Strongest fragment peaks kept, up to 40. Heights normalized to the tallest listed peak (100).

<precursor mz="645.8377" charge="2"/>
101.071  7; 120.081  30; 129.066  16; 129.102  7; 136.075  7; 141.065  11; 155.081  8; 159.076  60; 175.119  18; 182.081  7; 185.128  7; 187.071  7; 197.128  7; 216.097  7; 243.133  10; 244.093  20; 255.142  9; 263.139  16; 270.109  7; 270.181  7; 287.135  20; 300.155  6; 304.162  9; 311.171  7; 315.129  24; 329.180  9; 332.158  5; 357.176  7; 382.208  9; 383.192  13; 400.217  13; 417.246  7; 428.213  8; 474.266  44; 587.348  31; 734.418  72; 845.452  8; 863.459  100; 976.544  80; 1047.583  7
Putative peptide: AGN(deam)ALEFLGLER
Est. probability: 98%
Other contenders: n/a
Formula: C57H91N15O19; Monoisotopic mass: 1289.6616 Da; Share of listed intensity explained: 83%; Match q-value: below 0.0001; Source protein: 2-amino-3-carboxymuconate-6-semialdehyde decarboxylase (ACMSD, Q0II68); Location: 321-332; Species: Bos taurus; Observed mass: 1289.661 Da
Assigned peaks:
| m/z | ion |
|---|---|
| 863.46 | y7 |
| 976.54 | y8 |
| 734.42 | y6 |
| 159.08 | int. N(deam)A-CO |
| 474.27 | y4 |
| 587.35 | y5 |
| 120.08 | Imm-F |
| 315.13 | b4 |
| 287.14 | y2-NH3 |
| 244.09 | b3 |
| 175.12 | y1 |
| 129.07 | b2 |
| 400.22 | y3-NH3 |
| 243.13 | int. LE |
| 304.16 | y2 |
| 428.21 | b5 |
| 845.45 | y7-H2O |
| 187.07 | int. N(deam)A |
| 357.18 | int. GN(deam)AL |
| 185.13 | int. AL |
| 417.25 | y3 |
| 216.10 | a3 |
| 1047.58 | y9 |
| 101.07 | a2 |
| 300.16 | int. N(deam)AL |

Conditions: Sampled organism(s): Bos taurus. Experimental condition: strain: German Holstein; material: kidney cortex and medulla; medium: total mixed ration, 15% crude protein. The protease used was trypsin. The instrument was Q Exactive HF.